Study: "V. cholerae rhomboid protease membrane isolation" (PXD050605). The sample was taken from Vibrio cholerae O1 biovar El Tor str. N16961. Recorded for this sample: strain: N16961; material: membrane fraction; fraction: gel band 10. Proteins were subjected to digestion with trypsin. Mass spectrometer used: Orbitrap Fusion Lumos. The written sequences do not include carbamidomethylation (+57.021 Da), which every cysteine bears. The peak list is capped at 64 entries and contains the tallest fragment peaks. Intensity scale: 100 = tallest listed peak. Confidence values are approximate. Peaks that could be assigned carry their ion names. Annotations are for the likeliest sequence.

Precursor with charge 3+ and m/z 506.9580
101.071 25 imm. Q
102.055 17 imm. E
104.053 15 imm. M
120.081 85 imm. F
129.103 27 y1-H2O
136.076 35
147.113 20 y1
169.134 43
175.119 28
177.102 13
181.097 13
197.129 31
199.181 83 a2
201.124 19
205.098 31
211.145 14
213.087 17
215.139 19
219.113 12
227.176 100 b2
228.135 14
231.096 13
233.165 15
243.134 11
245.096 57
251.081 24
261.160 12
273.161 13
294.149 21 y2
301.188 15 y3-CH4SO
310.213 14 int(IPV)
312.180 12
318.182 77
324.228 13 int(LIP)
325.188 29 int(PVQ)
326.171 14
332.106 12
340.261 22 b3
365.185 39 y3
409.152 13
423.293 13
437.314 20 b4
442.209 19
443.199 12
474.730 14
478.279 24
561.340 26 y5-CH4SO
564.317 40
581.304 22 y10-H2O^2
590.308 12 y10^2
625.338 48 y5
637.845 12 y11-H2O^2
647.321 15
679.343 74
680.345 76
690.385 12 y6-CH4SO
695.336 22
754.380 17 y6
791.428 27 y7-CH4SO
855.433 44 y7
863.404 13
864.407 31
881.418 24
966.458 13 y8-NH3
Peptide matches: {"ILIPVQTEFLAM(+15.99)K": "99%"}
PTMs: oxidation on M12
Molecular formula: C71H119N15O19S
Calculated mass: 1517.8527 Da
Mass error: -0.4 ppm
Matched intensity: 45%
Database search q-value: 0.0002
Source protein: ParA family protein (VC_2061, Q9KQD9)
Position in protein: 147-159
Species: Vibrio cholerae
Measured neutral mass: 1517.852 Da
Order not shown by the fragments: V5-Q6, F9-L10